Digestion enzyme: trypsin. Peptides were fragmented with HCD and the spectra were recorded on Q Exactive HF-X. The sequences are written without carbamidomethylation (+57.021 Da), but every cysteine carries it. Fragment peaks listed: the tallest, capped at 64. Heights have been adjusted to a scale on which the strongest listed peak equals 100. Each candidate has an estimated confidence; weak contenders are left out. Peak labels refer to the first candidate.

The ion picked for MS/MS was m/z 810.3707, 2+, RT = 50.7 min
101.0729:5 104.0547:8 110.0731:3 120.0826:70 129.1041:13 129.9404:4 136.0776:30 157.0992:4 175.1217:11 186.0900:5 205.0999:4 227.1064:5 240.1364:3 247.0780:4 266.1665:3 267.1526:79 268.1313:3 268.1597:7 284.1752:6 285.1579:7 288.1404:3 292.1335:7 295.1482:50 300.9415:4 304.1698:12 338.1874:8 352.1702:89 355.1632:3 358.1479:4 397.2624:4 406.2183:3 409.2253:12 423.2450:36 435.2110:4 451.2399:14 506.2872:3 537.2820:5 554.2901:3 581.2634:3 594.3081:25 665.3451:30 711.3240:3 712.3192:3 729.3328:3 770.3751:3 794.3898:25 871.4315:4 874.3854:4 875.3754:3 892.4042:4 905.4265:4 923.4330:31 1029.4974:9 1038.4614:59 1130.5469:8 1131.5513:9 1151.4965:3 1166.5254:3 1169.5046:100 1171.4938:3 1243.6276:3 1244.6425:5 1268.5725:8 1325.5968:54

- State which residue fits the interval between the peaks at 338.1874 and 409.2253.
  The peaks are 71.0379 apart, matching alanine (A) with residue mass 71.0371.

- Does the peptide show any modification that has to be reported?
  None to report.

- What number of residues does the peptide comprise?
  It contains 14 residues.

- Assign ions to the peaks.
  y10 1169.5046 | b3 352.1702 | a2 267.1526 | imm(F) 120.0826 | y9 1038.4614 | y12 1325.5968 | b2 295.1482 | a4 423.2450 | y8 923.4330 | y6 665.3451 | imm(Y) 136.0776 | y5 594.3081 | y7 794.3898 | b4 451.2399 | internal GV-CO 129.1041 | y3 409.2253 | internal FGV 304.1698 | y1 175.1217 | y2 338.1874 | y11 1268.5725 | imm(M) 104.0547 | y4 537.2820 | imm(Q) 101.0729 | internal GQ 186.0900 | internal GV 157.0992 | internal FG 205.0999 | internal FGVM 435.2110 | internal MD 247.0780 | y8-H2O 905.4265 | y10-H2O 1151.4965 | internal GVM 288.1404

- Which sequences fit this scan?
  1. FFGVMDEEAGQAYR - 99%

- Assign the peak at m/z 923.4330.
  Peak at m/z 923.4330, assigned y8: the last 8 residues (EEAGQAYR), charge 1+.

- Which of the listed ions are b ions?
  b2, b3 and b4.